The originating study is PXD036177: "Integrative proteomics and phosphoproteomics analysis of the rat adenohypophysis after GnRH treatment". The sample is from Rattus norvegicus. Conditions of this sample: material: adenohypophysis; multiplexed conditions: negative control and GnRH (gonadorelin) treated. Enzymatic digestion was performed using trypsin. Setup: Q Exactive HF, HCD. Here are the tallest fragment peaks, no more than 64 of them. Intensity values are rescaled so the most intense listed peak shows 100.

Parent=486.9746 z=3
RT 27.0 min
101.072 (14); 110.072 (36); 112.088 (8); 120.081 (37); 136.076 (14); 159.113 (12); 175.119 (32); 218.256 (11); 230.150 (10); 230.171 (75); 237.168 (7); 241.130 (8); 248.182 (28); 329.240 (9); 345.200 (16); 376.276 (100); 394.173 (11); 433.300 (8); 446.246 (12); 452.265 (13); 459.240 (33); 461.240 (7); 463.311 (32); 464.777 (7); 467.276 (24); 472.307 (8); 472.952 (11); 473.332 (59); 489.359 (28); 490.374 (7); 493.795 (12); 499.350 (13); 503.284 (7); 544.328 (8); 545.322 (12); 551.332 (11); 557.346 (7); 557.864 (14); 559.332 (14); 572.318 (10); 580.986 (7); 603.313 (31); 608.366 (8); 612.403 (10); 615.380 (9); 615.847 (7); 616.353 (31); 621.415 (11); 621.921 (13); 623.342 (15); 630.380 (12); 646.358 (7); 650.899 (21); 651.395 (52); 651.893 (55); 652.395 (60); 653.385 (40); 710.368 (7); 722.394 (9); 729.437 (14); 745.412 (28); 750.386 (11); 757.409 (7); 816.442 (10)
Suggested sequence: [+229.1629]-DSLALTRPK[+229.1629] (0.99)
Formula: C59[13C]8H117N15[15N]2O18
Intensity explained: 28%
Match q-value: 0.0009
Source protein: Sortilin-related receptor (Sorl1, P0DSP1)
Residues: 123-131
Organism: Rattus norvegicus
Precursor neutral mass: 1457.902 Da
Stretches of unproven order: S2-L3, T6-R7
Ion assignments:
101.072 (14) "?"; 110.072 (36) "?"; 112.088 (8) "R-NH3 immonium"; 120.081 (37) "?"; 136.076 (14) "?"; 159.113 (12) "?"; 175.119 (32) "?"; 218.256 (11) "?"; 230.150 (10) "?"; 230.171 (75) "tag ion"; 237.168 (7) "y2++"; 241.130 (8) "?"; 248.182 (28) "?"; 329.240 (9) "?"; 345.200 (16) "b1+"; 376.276 (100) "y1+"; 394.173 (11) "?"; 433.300 (8) "?"; 446.246 (12) "?"; 452.265 (13) "?"; 459.240 (33) "?"; 461.240 (7) "?"; 463.311 (32) "?"; 464.777 (7) "?"; 467.276 (24) "?"; 472.307 (8) "?"; 472.952 (11) "?"; 473.332 (59) "y2+"; 489.359 (28) "?"; 490.374 (7) "?"; 493.795 (12) "b7++"; 499.350 (13) "?"; 503.284 (7) "?"; 544.328 (8) "?"; 545.322 (12) "b3+"; 551.332 (11) "?"; 557.346 (7) "?"; 557.864 (14) "y8++"; 559.332 (14) "?"; 572.318 (10) "?"; 580.986 (7) "?"; 603.313 (31) "?"; 608.366 (8) "?"; 612.403 (10) "y3-NH3+"; 615.380 (9) "?"; 615.847 (7) "?"; 616.353 (31) "b4+"; 621.415 (11) "?"; 621.921 (13) "?"; 623.342 (15) "?"; 630.380 (12) "?"; 646.358 (7) "?"; 650.899 (21) "?"; 651.395 (52) "?"; 651.893 (55) "?"; 652.395 (60) "?"; 653.385 (40) "?"; 710.368 (7) "?"; 722.394 (9) "?"; 729.437 (14) "b5+"; 745.412 (28) "?"; 750.386 (11) "?"; 757.409 (7) "?"; 816.442 (10) "?"